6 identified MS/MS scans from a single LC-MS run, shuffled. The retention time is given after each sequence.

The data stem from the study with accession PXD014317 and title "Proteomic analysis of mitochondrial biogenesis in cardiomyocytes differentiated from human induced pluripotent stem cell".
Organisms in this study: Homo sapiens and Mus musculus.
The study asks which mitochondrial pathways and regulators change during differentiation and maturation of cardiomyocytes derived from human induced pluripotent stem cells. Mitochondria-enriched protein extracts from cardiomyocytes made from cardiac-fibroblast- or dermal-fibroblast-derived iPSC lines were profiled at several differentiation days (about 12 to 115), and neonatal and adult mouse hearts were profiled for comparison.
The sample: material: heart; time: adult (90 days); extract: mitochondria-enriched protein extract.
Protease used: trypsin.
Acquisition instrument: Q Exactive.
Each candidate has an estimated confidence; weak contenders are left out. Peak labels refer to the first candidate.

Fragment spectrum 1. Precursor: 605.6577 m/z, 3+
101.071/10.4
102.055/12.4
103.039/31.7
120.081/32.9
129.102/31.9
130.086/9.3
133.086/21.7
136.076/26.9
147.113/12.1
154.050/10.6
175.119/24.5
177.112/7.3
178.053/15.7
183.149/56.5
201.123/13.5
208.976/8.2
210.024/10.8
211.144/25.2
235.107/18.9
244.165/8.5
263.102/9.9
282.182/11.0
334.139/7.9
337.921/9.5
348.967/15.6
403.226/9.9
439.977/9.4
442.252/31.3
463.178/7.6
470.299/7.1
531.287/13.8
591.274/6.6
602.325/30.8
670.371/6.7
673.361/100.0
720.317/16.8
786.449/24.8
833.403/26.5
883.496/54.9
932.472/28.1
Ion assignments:
| m/z | ion |
|---|---|
| 175.119 | y1 |
| 403.226 | y3 |
| 531.287 | y4 |
| 602.325 | y5 |
| 673.361 | y6 |
| 786.449 | y7 |
| 883.496 | y8 |
| 442.252 | y8++ |
| 263.102 | b2 |
| 334.139 | b3 |
| 463.178 | b4 |
| 591.274 | b5 |
| 720.317 | b6 |
| 833.403 | b7 |
| 932.472 | b8 |
| 235.107 | a2 |
| 183.149 | internal PI-CO |
| 211.144 | internal PI |
| 282.182 | internal PIA |
| 470.299 | internal KELV |
| 101.071 | Q immonium |
| 102.055 | E immonium |
| 120.081 | F immonium |
Possible peptides:
#1 DFAEKELVPIAAQLDR	99%
Retention time: 172.5 min

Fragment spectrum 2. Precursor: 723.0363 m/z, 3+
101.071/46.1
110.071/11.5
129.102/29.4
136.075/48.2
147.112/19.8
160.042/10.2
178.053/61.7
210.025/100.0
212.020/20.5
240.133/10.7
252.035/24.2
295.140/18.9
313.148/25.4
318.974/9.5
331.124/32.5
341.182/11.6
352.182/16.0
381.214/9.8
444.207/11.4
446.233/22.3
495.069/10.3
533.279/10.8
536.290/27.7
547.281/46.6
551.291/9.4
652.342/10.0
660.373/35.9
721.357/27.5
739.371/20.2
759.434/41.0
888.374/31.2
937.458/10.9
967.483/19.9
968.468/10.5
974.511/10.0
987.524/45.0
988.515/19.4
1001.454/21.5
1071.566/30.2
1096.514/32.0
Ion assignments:
| m/z | ion |
|---|---|
| 147.112 | y1 |
| 446.233 | y4 |
| 547.281 | y5 |
| 660.373 | y6 |
| 759.434 | y7 |
| 974.511 | y9 |
| 1071.566 | y10 |
| 536.290 | y10++ |
| 551.291 | b6 |
| 652.342 | b7 |
| 739.371 | b8 |
| 967.483 | b10 |
| 1096.514 | b11 |
| 129.102 | y1-H2O |
| 533.279 | b6-H2O |
| 721.357 | b8-H2O |
| 295.140 | internal PSQ-H2O |
| 313.148 | internal PSQ |
| 101.071 | Q immonium |
| 110.071 | H immonium |
Possible peptides:
#1 HGIGSVTSIDEPSQVITGNQK	99%
Retention time: 116.3 min

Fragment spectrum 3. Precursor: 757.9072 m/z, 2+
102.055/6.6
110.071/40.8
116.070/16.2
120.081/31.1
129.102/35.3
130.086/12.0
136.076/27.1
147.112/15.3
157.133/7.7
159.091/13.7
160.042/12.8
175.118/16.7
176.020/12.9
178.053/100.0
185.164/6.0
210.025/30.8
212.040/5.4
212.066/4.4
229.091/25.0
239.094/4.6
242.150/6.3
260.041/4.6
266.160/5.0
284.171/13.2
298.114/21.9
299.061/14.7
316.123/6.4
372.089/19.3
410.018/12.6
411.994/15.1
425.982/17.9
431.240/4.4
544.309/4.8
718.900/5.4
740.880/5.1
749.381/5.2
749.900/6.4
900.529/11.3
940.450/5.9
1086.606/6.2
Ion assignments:
| m/z | ion |
|---|---|
| 147.112 | y1 |
| 284.171 | y2 |
| 431.240 | y3 |
| 900.529 | y7 |
| 1086.606 | y8 |
| 229.091 | b2 |
| 316.123 | b3 |
| 129.102 | y1-H2O |
| 130.086 | y1-NH3 |
| 266.160 | y2-H2O |
| 212.066 | b2-NH3 |
| 298.114 | b3-H2O |
| 110.071 | H immonium |
| 120.081 | F immonium |
| 159.091 | W immonium |
Possible peptides:
#1 NNSLWDKLIFHK	99%
Retention time: 148.5 min

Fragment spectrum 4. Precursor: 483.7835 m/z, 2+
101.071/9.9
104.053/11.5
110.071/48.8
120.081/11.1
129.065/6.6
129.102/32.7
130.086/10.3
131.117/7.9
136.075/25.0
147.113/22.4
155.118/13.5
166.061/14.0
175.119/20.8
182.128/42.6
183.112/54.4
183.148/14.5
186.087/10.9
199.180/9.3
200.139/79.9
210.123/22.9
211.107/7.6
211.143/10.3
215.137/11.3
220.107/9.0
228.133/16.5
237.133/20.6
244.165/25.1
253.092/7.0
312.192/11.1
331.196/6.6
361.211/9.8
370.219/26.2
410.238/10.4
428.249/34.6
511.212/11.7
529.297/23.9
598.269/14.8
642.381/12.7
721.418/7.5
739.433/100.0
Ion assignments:
| m/z | ion |
|---|---|
| 147.113 | y1 |
| 244.165 | y2 |
| 331.196 | y3 |
| 428.249 | y4 |
| 529.297 | y5 |
| 642.381 | y6 |
| 739.433 | y7 |
| 370.219 | y7++ |
| 228.133 | b2 |
| 129.102 | y1-H2O |
| 130.086 | y1-NH3 |
| 410.238 | y4-H2O |
| 721.418 | y7-H2O |
| 361.211 | y7-H2O++ |
| 210.123 | b2-H2O |
| 211.107 | b2-NH3 |
| 101.071 | a1 |
| 200.139 | a2 |
| 183.148 | internal PL-CO |
| 211.143 | internal PL |
| 215.137 | internal LT |
| 312.192 | internal PLT |
Possible peptides:
#1 QVPLTPSPK	99%
Retention time: 62.2 min

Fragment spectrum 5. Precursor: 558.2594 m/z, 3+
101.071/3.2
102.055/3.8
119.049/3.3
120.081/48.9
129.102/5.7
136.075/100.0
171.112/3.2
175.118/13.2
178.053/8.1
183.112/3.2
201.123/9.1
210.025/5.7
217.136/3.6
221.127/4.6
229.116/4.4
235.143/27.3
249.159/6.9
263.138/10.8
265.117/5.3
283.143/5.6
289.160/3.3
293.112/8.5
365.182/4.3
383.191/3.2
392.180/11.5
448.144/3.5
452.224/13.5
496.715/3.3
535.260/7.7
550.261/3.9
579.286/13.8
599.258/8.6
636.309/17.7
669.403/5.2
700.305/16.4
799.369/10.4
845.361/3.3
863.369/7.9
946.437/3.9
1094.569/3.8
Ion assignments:
| m/z | ion |
|---|---|
| 175.118 | y1 |
| 289.160 | y2 |
| 452.224 | y3 |
| 599.258 | y4 |
| 700.305 | y5 |
| 863.369 | y6 |
| 263.138 | b2 |
| 392.180 | b3 |
| 535.260 | y4-CH4SO |
| 636.309 | y5-CH4SO |
| 799.369 | y6-CH4SO |
| 845.361 | y6-H2O |
| 946.437 | y7-CH4SO |
| 496.715 | y7-H2O++ |
| 235.143 | a2 |
| 171.112 | internal VA |
| 201.123 | internal EV-CO |
| 229.116 | internal EV |
| 265.117 | internal YT |
| 293.112 | internal YE |
| 102.055 | E immonium |
| 120.081 | F immonium |
| 136.075 | Y immonium |
Possible peptides:
#1 VYEVATFYTM(ox)YNR	99%
Retention time: 149.7 min

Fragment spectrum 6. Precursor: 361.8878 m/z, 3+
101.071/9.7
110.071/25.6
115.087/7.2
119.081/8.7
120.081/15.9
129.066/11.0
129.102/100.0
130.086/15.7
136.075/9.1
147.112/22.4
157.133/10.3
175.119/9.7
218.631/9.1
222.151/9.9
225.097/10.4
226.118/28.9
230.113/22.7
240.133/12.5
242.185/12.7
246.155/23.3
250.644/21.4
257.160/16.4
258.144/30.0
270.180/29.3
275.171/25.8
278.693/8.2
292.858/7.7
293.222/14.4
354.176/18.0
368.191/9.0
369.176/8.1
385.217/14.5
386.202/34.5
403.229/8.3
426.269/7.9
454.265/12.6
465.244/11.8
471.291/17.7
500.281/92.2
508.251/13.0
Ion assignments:
| m/z | ion |
|---|---|
| 147.112 | y1 |
| 275.171 | y2 |
| 403.229 | y3 |
| 500.281 | y4 |
| 250.644 | y4++ |
| 242.185 | b2 |
| 471.291 | b4 |
| 129.102 | y1-H2O |
| 130.086 | y1-NH3 |
| 257.160 | y2-H2O |
| 258.144 | y2-NH3 |
| 385.217 | y3-H2O |
| 386.202 | y3-NH3 |
| 454.265 | b4-NH3 |
| 354.176 | internal PQQ |
| 101.071 | Q immonium |
Possible peptides:
#1 LKTQLPQQK	99%
Retention time: 34.0 min